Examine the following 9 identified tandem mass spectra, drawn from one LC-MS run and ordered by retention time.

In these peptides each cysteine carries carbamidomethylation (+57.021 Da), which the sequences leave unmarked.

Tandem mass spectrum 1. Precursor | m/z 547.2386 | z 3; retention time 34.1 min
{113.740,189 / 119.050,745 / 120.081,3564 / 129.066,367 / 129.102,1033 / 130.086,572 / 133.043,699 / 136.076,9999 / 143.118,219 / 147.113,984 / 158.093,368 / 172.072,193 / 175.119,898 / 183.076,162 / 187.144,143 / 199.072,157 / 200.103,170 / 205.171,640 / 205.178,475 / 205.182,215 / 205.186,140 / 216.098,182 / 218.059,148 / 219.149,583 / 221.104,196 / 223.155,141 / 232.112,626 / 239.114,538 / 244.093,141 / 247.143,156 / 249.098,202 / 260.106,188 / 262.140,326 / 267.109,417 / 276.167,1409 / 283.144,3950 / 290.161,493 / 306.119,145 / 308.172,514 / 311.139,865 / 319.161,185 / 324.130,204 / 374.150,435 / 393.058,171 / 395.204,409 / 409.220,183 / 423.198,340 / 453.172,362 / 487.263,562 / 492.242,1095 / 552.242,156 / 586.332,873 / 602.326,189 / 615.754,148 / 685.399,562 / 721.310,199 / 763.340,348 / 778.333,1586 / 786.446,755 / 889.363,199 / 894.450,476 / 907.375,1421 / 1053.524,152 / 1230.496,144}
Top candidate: YFVGEHEGNDSETR
Est. probability: 99%
Also possible: none
Mods: none
Chemical formula: C69H98N20O27
Residues the ladder does not order: Y1-F2, G4-H6, N9-D10, S11-E12
Fragment ions:
136.076 → immonium Y
283.144 → a2
120.081 → immonium F
778.333 → y7
907.375 → y8
276.167 → y2
492.242 → y4
175.119 → y1
311.139 → b2
219.149 → int(FV-CO)
239.114 → int(EH-CO)
267.109 → int(EH)
158.093 → y1-NH3
453.172 → int(GEHE)
423.198 → int(VGEH)
324.130 → int(GEH)
249.098 → int(EH-H2O)
721.310 → y6
889.363 → y8-H2O
172.072 → int(GN)
247.143 → int(FV)
615.754 → y11++
306.119 → int(GEH-H2O)
1230.496 → y11

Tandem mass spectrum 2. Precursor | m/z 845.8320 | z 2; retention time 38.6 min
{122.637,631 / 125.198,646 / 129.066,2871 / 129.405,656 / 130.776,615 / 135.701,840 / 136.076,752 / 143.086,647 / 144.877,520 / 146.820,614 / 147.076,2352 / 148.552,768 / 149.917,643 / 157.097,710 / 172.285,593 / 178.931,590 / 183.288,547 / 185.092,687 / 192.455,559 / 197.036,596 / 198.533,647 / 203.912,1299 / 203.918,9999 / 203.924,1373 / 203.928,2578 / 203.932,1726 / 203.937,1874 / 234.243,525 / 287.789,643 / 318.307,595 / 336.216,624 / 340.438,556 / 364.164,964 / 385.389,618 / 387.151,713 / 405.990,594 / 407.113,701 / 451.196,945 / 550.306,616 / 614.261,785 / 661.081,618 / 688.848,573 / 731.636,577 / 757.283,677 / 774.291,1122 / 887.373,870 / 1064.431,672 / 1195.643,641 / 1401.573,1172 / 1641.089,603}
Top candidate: ECPSSDQICYSCGK
Est. probability: 90%
Also possible: none
Mods: only the fixed ones
Chemical formula: C66H103N19O27S3
Residues the ladder does not order: E1-C2, P3-Q7, C12-K14
Fragment ions:
1401.573 → y12
774.291 → y6
364.164 → y3
451.196 → y4
887.373 → y7
614.261 → y5
136.076 → immonium Y

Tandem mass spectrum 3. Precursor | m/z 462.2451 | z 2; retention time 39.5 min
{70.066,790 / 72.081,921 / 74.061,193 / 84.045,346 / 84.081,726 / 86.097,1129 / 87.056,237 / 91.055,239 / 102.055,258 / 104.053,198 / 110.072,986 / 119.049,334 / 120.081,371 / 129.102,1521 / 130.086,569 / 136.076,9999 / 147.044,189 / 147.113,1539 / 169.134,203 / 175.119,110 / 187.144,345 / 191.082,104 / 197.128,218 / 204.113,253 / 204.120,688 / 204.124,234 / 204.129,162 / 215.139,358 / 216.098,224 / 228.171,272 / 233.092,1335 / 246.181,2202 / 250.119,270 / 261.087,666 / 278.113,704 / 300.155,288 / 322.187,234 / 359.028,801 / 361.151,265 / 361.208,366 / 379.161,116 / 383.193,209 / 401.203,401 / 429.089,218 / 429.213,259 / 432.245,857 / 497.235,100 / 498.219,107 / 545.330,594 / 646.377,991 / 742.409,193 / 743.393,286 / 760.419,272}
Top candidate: YNTLADVK
Est. probability: 99%
Also possible: none
Mods: none
Chemical formula: C41H66N10O14
Residues the ladder does not order: none
Fragment ions:
136.076 → immonium Y
246.181 → y2
147.113 → y1
129.102 → y1-H2O
86.097 → immonium L/I
646.377 → y6
72.081 → immonium V
432.245 → y4
84.081 → immonium K-NH3
278.113 → b2
261.087 → b2-NH3
545.330 → y5
130.086 → y1-NH3
401.203 → int(TLAD)
361.208 → y3
215.139 → int(TL)
187.144 → int(TL-CO)
300.155 → int(LAD)
743.393 → y7-NH3
760.419 → y7
228.171 → y2-H2O
250.119 → a2
361.151 → b3-H2O
87.056 → immonium N
216.098 → int(NT)
197.128 → int(TL-H2O)
74.061 → immonium T
742.409 → y7-H2O
379.161 → b3

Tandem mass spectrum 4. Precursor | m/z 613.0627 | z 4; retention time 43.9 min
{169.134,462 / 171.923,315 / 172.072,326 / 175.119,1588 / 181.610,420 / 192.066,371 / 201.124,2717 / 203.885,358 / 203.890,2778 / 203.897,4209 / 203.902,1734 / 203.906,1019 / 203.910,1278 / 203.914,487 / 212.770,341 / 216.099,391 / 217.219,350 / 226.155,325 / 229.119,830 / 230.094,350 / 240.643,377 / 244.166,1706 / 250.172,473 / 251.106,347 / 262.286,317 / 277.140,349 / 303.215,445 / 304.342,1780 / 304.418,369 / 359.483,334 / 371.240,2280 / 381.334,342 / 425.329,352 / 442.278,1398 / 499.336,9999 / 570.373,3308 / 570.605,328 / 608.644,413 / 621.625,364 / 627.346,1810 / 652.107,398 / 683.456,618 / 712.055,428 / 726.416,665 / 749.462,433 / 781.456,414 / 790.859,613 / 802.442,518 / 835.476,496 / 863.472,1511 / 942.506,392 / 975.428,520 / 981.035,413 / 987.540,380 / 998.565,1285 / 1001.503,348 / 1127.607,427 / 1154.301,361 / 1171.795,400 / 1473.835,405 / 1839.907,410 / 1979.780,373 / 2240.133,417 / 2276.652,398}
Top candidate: LRDIEVHCQEEGNADLAPVRK
Est. probability: 90%
Also possible: none
Mods: only the fixed ones
Chemical formula: C102H169N33O35S
Residues the ladder does not order: L1-E5, C8-N13, A14-D15, P18-V19, R20-K21
Fragment ions:
499.336 → y4
570.373 → y5
627.346 → b5
863.472 → b7
726.416 → b6
683.456 → y6
790.859 → b13++
835.476 → a7
250.172 → y4++
303.215 → y2
781.456 → y7-NH3

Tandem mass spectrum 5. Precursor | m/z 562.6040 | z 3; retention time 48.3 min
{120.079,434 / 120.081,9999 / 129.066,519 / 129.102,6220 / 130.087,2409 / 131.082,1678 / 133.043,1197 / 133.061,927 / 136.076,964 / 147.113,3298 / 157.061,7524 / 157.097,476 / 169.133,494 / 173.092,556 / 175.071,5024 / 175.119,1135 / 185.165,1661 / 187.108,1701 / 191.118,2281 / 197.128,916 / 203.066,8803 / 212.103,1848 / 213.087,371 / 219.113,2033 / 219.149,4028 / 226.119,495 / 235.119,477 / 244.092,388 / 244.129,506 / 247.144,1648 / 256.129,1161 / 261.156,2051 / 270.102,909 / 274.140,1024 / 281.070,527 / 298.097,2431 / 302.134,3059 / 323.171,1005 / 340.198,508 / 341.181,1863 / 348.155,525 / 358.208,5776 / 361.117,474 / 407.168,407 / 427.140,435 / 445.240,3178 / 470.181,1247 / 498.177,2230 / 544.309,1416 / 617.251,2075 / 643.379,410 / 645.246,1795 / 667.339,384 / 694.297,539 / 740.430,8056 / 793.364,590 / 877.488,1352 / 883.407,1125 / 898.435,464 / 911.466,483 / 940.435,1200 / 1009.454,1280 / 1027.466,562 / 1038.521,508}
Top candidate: SDVFAECHPVVSPNK
Est. probability: 99%
Also possible: none
Mods: only the fixed ones
Chemical formula: C73H112N20O24S
Residues the ladder does not order: S1-D2, F4-C7
Fragment ions:
120.081 → immonium F
203.066 → b2
740.430 → y7
129.102 → y1-H2O
358.208 → y3
175.071 → a2
219.149 → int(VF-CO)
147.113 → y1
445.240 → y4
302.134 → b3
298.097 → int(CH)
130.087 → y1-NH3
191.118 → int(FA-CO)
498.177 → int(AECH)
261.156 → y2
219.113 → int(FA)
341.181 → y3-NH3
212.103 → int(PN)
187.108 → int(VS)
131.082 → y2++
247.144 → int(VF)
544.309 → y5
877.488 → y8
133.043 → immonium C(cam)
274.140 → a3
197.128 → int(PV)
270.102 → int(CH-CO)
348.155 → int(FAE)
340.198 → y3-H2O
244.129 → y2-NH3
169.133 → int(PV-CO)
235.119 → int(HP)
361.117 → int(AEC)
427.140 → int(ECH)
643.379 → y6

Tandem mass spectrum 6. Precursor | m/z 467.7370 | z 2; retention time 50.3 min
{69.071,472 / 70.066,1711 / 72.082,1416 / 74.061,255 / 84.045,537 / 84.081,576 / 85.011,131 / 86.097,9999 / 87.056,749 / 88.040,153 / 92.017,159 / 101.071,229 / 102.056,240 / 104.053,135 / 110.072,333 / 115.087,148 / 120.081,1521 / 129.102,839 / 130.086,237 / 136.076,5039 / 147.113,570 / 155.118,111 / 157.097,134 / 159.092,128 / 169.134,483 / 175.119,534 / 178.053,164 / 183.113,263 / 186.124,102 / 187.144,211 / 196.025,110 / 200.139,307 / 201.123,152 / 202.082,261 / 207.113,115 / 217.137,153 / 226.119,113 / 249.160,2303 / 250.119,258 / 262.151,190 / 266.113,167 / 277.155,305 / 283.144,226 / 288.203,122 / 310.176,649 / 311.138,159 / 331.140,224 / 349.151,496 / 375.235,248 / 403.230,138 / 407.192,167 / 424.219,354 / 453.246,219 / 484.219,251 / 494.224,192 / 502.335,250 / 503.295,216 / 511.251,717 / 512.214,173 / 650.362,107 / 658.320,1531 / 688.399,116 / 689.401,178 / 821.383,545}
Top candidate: IYFSNYK
Est. probability: 99%
Also possible: none
Mods: none
Chemical formula: C46H63N9O12
Residues the ladder does not order: none
Fragment ions:
86.097 → immonium L/I
136.076 → immonium Y
249.160 → a2
658.320 → y5
120.081 → immonium F
129.102 → y1-H2O
87.056 → immonium N
511.251 → b4
310.176 → y2
84.081 → immonium K-NH3
147.113 → y1
821.383 → y6
349.151 → int(FSN)
424.219 → b3
277.155 → b2
202.082 → int(SN)
130.086 → y1-NH3
283.144 → int(YF-CO)
331.140 → int(FSN-H2O)
494.224 → y4-NH3
512.214 → int(YFSN)
407.192 → y3-NH3
311.138 → int(YF)

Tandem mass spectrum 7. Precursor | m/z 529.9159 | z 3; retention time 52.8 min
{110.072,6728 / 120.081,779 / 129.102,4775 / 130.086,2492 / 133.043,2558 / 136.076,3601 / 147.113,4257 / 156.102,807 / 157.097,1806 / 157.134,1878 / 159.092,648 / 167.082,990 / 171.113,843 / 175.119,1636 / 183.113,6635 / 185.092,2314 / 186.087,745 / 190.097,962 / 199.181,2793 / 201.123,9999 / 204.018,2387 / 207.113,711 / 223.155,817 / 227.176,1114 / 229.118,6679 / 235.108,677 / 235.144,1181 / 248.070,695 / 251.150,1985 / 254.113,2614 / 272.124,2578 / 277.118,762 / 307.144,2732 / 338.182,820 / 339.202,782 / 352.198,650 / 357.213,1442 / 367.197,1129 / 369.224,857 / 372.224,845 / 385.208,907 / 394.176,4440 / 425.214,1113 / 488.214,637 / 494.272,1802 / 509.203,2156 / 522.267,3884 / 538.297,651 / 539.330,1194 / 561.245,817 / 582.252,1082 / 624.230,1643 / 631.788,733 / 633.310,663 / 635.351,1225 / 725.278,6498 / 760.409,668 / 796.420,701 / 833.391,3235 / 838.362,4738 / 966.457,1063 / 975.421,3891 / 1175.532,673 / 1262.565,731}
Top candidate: IDPSSLHLTDDSCK
Est. probability: 99%
Also possible: none
Mods: only the fixed ones
Chemical formula: C65H106N18O26S
Residues the ladder does not order: I1-D2, S5-L6
Fragment ions:
201.123 → a2
110.072 → immonium H
229.118 → b2
725.278 → y6
129.102 → y1-H2O
838.362 → y7
394.176 → y3
147.113 → y1
975.421 → y8
522.267 → int(PSSLH)
307.144 → y2
254.113 → int(PSS-H2O)
272.124 → int(PSS)
133.043 → immonium C(cam)
130.086 → y1-NH3
185.092 → int(PS)
509.203 → y4
251.150 → int(LH)
157.097 → int(PS-CO)
624.230 → y5
635.351 → int(PSSLHL)
425.214 → int(SSLH)
167.082 → int(PS-H2O)
385.208 → int(PSSL)
338.182 → int(SLH)
223.155 → int(LH-CO)
631.788 → y11++
1262.565 → y11
248.070 → int(SC)
1175.532 → y10
352.198 → int(HLT)
488.214 → y8++

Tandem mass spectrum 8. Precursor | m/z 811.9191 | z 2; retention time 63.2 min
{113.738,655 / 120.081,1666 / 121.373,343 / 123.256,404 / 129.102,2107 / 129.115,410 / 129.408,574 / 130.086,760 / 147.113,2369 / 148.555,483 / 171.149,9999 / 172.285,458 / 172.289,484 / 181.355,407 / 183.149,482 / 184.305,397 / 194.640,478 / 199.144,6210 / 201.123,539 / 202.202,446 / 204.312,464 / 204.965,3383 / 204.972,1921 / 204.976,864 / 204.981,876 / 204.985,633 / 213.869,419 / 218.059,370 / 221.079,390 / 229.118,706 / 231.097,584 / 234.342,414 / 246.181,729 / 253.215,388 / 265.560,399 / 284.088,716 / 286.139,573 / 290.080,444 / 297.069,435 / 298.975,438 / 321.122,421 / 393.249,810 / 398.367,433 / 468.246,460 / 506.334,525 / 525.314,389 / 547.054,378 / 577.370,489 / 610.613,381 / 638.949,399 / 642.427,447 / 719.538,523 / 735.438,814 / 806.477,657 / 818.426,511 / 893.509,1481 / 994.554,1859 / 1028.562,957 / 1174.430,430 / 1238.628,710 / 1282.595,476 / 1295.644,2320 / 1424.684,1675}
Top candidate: VVEGDETSASAALFVK
Est. probability: 99%
Also possible: none
Mods: none
Chemical formula: C71H115N17O26
Residues the ladder does not order: D5-E6, S10-A11
Fragment ions:
171.149 → a2
199.144 → b2
147.113 → y1
1295.644 → y13
129.102 → y1-H2O
994.554 → y10
1424.684 → y14
120.081 → immonium F
893.509 → y9
735.438 → y7
393.249 → y3
130.086 → y1-NH3
246.181 → y2
1238.628 → y12
229.118 → int(VE)
806.477 → y8
231.097 → int(ET)
286.139 → int(VEG)
201.123 → int(VE-CO)
506.334 → y4
577.370 → y5

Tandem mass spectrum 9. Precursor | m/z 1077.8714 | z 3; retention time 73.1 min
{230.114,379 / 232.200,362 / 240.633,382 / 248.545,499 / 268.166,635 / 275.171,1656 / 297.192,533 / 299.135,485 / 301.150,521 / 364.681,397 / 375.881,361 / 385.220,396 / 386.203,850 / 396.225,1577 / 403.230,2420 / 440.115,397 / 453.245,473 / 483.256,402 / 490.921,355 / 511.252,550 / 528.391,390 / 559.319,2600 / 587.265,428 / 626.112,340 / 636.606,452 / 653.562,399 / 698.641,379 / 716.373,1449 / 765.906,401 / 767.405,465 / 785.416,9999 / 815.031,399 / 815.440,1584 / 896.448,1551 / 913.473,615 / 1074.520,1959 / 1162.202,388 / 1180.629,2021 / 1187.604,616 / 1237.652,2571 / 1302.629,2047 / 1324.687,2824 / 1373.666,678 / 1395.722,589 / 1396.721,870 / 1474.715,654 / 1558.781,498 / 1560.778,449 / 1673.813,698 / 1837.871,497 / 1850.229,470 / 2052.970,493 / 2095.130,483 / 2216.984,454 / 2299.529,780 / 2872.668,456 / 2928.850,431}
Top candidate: SPFRVEVGSDLDATQAYASGPGLQPEGVQAGK
Est. probability: 99%
Also possible: none
Mods: none
Chemical formula: C140H219N39O49
Residues the ladder does not order: S1-E6, G8-D10, Q15-A16, P21-L23, P25-E26, G27-V28, A30-K32
Fragment ions:
785.416 → y8
1324.687 → y14
559.319 → y6
1237.652 → y13
403.230 → y4
1302.629 → b12
1180.629 → y12
1074.520 → b10
275.171 → y3
815.440 → b7
396.225 → int(PGLQ)
896.448 → y9-NH3
716.373 → b6
1396.721 → y15 isotope
386.203 → y4-NH3
1673.813 → b16
1373.666 → b13
1474.715 → b14
268.166 → int(PGL)
1187.604 → b11
913.473 → y9
1395.722 → y15
511.252 → int(PEGVQ)
301.150 → int(ATQ)
1558.781 → y16
299.135 → int(SGPG)
767.405 → y8-H2O
385.220 → y4-H2O
230.114 → int(TQ)

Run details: Digestion of the proteins employed trypsin. Instrument for these spectra: Q Exactive.